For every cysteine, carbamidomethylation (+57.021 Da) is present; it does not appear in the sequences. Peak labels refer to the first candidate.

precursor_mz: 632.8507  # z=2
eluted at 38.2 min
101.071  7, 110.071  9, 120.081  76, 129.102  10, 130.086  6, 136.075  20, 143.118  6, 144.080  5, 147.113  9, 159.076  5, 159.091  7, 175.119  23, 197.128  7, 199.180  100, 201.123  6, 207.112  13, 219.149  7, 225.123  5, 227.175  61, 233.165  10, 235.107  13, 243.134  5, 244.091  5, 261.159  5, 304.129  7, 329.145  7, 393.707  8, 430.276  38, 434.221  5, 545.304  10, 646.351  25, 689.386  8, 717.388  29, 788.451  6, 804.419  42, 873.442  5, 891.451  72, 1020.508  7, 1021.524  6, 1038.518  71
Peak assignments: y(1) at 175.12 | y(4) at 430.28 | y(5) at 545.30 | y(6) at 646.35 | y(7) at 717.39 | y(8) at 804.42 | y(9) at 891.45 | y(10) at 1038.52 | b(2) at 227.18 | y(8)-H2O²⁺ at 393.71 | y(9)-H2O at 873.44 | y(10)-H2O at 1020.51 | a(2) at 199.18 | int. SA at 159.08 | int. FS-CO at 207.11 | int. LF-CO at 233.17 | int. FS at 235.11 | int. LF at 261.16 | imm F at 120.08
Candidates:
* LLFSSATDAAIR (99%)
Mods: none
Calculated monoisotopic mass: 1263.6823 Da
Share of listed intensity explained: 80%
Bond coverage: 8 of 11
Protein match: Transducin beta-like protein 3 (TBL3, Q12788)
Species: Homo sapiens
Neutral mass: 1263.687 Da

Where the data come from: Source organism: Homo sapiens. The sample: run type: fraction series; strain: MHCC97H; material: cells; health: hepatocellular carcinoma; method: Q Exactive, data-dependent LC-MS/MS. The peptide ions were fragmented by HCD.